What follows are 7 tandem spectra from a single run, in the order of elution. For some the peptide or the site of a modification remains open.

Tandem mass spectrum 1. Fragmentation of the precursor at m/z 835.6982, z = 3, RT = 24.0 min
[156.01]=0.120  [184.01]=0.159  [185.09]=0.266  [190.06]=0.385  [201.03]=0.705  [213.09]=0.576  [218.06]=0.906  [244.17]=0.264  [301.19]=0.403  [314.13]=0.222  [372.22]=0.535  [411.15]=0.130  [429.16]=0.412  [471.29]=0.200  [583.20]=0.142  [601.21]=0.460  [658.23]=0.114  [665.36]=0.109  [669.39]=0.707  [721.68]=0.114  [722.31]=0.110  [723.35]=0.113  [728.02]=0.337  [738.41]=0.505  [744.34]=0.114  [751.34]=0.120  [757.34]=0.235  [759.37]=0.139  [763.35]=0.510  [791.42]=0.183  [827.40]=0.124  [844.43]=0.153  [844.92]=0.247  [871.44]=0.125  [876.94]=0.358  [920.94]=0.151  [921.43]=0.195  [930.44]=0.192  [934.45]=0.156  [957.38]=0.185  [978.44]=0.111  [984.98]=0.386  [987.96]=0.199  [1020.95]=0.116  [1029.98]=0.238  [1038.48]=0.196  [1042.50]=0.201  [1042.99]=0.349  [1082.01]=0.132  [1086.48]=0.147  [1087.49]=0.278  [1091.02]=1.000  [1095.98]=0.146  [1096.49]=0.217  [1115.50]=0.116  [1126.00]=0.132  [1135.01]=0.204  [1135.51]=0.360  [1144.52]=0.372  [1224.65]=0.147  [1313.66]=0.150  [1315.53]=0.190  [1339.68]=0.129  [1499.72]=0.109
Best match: no reliable match

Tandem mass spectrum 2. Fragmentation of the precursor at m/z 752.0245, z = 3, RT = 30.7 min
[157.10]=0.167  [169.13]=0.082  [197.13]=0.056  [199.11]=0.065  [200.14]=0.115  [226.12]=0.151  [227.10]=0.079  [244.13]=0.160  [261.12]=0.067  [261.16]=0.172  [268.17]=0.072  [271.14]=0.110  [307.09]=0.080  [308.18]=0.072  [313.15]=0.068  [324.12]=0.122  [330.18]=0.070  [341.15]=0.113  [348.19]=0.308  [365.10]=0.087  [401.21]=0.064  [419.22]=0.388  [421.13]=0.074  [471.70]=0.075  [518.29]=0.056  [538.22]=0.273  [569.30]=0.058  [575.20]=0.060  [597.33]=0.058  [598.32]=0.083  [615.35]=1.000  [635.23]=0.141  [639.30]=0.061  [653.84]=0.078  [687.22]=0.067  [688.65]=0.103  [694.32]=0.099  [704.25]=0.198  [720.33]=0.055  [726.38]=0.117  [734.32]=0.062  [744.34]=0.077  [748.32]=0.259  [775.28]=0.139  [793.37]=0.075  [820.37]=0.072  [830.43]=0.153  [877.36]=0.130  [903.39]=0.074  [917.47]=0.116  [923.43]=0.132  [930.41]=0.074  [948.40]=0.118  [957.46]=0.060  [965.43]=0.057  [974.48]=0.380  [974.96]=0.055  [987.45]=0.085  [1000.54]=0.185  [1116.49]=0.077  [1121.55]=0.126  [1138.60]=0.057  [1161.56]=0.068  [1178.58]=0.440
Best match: GVNPENLEAKGFGSSQPVASNK with an aluminium ion in place of three protons (+23.958 Da) (unlocalised)
Probability: 90%
From protein: OmpA/MotB domain protein (Fjoh_0697, A5FM39)
Fragment annotation:
- y2, 261.16
- y3, 348.19
- y4, 419.22
- y5, 518.29
- y6, 615.35
- y6(2+), 308.18
- y8, 830.43
- y9, 917.47
- y10, 974.48
- y11, 1121.55
- y12, 1178.58
- y13(2+), 653.84
- b2, 157.10
- b3, 271.14
- b6, 635.23
- b7, 748.32
- b8, 877.36
- b9, 948.40
- b16(2+), 820.37
- y2-NH3, 244.13
- y3-H2O, 330.18
- y4-H2O, 401.21
- y6-H2O, 597.33
- y6-NH3, 598.32
- y7-NH3, 726.38
- y10-NH3, 957.46
- y12-NH3, 1161.56
- b11-NH3, 1116.49
- a7, 720.33
- internal PV-CO, 169.13
- internal PV, 197.13
- internal AK, 200.14
- internal QP, 226.12
- internal PVA, 268.17
- internal SQP, 313.15
- internal NPE(al), 365.10

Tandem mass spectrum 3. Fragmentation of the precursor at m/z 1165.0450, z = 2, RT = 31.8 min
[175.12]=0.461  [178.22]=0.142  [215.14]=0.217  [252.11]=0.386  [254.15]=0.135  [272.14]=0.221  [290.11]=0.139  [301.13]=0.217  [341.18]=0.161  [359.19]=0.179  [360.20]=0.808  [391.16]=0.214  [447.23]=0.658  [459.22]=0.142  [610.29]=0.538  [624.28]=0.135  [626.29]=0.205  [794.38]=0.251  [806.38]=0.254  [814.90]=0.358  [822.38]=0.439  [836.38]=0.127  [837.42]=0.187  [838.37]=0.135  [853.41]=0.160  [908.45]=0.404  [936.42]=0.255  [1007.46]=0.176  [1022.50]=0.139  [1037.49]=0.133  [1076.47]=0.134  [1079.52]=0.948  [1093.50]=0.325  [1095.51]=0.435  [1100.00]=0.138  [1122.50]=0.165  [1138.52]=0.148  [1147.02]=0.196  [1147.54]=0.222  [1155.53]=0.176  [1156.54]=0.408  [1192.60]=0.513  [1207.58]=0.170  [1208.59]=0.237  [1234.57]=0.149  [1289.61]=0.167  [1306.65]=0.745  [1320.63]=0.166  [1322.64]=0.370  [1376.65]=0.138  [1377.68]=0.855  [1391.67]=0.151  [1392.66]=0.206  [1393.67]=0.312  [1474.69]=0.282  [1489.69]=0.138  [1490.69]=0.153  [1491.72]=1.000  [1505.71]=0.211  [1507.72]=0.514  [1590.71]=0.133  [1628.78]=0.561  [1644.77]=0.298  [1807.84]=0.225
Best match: unassigned

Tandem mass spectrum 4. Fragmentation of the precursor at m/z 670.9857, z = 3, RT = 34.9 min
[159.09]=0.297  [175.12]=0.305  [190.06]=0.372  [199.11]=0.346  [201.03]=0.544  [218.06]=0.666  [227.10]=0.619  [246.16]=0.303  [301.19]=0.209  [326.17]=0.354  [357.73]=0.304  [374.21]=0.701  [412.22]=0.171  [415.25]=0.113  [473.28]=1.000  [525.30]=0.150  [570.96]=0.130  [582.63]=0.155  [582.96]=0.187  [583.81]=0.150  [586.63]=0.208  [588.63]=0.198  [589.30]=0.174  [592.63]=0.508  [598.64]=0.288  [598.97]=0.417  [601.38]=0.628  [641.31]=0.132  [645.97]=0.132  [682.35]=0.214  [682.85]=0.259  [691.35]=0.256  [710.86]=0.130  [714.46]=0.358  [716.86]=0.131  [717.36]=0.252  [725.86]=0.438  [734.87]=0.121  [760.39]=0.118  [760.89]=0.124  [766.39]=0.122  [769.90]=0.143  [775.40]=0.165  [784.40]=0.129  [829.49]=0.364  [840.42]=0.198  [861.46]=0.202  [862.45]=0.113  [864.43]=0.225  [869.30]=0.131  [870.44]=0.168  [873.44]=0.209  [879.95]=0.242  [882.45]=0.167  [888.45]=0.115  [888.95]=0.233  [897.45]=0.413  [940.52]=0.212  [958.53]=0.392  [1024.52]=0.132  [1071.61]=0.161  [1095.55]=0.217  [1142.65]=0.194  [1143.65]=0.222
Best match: no confident match

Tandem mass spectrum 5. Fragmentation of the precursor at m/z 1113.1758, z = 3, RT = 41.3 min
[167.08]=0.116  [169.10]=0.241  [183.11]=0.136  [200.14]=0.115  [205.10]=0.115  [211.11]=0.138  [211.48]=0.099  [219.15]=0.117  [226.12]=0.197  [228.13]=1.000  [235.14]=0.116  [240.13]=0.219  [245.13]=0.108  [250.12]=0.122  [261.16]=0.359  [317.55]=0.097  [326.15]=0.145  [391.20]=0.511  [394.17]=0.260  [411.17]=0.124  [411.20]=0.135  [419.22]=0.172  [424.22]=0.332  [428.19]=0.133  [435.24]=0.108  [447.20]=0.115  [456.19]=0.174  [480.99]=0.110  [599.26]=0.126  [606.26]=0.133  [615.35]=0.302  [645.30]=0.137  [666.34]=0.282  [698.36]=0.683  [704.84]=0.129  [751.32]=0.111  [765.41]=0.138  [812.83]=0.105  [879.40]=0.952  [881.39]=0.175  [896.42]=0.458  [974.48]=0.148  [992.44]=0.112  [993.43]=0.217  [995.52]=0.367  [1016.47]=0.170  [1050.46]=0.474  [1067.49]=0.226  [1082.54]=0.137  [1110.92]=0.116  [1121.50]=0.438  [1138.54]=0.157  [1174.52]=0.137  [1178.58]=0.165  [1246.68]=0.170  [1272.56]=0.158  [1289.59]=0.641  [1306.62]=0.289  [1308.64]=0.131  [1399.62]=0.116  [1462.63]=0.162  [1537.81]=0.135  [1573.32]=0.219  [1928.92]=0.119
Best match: no peptide assigned

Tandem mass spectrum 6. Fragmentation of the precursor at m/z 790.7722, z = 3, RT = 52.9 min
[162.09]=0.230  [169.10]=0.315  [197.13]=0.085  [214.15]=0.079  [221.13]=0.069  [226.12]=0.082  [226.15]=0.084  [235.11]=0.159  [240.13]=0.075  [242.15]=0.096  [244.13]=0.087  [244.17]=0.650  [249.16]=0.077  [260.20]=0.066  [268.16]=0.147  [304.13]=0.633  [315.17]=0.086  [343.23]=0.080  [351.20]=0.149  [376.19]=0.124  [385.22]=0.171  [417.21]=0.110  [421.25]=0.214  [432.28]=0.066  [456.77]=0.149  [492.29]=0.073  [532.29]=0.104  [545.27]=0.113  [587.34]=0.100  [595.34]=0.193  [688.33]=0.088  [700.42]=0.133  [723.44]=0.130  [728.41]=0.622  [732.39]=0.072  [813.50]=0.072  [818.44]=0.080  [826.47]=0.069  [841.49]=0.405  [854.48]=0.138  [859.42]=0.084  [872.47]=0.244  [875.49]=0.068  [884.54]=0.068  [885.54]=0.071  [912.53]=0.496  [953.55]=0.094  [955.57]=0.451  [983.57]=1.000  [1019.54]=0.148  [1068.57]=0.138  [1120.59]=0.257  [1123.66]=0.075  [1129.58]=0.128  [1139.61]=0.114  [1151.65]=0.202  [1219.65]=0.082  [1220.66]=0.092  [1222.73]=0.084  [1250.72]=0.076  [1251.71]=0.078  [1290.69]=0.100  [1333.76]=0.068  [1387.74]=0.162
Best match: RLDFPVLAAPAVTFGDITE(me)VPK
Probability: 90%
Mods: methylation on E19
Bonds covered: 16 of 21
From protein: RagB/SusD domain protein (Fjoh_0404, A5FMX2)
Fragment annotation:
- y2, 244.17
- y3, 343.23
- y5, 587.34
- y6, 700.42
- y8, 872.47
- y9, 1019.54
- y10, 1120.59
- y11, 1219.65
- y12, 1290.69
- y13, 1387.74
- b3, 385.22
- b4, 532.29
- b5(2+), 315.17
- b6, 728.41
- b7, 841.49
- b7(2+), 421.25
- b8, 912.53
- b8(2+), 456.77
- b9, 983.57
- b9(2+), 492.29
- b11, 1151.65
- b12, 1250.72
- y2-H2O, 226.15
- b13-H2O, 1333.76
- a7, 813.50
- a8, 884.54
- a9, 955.57
- a11, 1123.66
- a12, 1222.73
- internal AP, 169.10
- internal PV, 197.13
- internal AAP, 240.13
- internal PAV, 268.16
- internal LDF, 376.19
- a8 13C, 885.54
- y11 13C, 1220.66
- b12 13C, 1251.71

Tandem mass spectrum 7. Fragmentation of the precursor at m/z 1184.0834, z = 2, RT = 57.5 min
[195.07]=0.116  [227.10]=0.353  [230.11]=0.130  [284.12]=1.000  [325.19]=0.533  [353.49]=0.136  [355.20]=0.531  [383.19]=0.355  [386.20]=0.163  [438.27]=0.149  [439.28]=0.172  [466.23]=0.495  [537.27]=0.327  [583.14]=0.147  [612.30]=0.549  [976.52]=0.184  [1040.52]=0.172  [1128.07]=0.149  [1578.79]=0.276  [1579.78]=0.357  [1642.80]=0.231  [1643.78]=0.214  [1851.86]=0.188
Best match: (+26)-EAGVTAGLPDYINGWGFM(ox)VVTK
Probability: 35%
Other candidates: (+26)-EAGVTAGLPDYINGW(ox)GFMVVTK [5%]; other [60%]
The doubt is over which residue is modified.
Fragment annotation (first sequence):
- y9, 1040.52
- y14, 1642.80
- b2, 227.10
- b3, 284.12
- b4, 383.19
- b7, 612.30
- y9-CH4SO, 976.52
- y14-CH4SO, 1578.79
- b5-H2O, 466.23
- b6-H2O, 537.27
- a4, 355.20
- internal TAG, 230.11
- y14-CH4SO 13C, 1579.78

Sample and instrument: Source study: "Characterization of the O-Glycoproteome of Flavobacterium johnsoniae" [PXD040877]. The sample was sourced from Flavobacterium johnsoniae UW101. Conditions of this sample: strain: UW101; extract: SDS-PAGE gel bands, trypsin digest. Proteolysis was carried out with trypsin. Measurements were performed with Orbitrap Fusion Lumos as the instrument.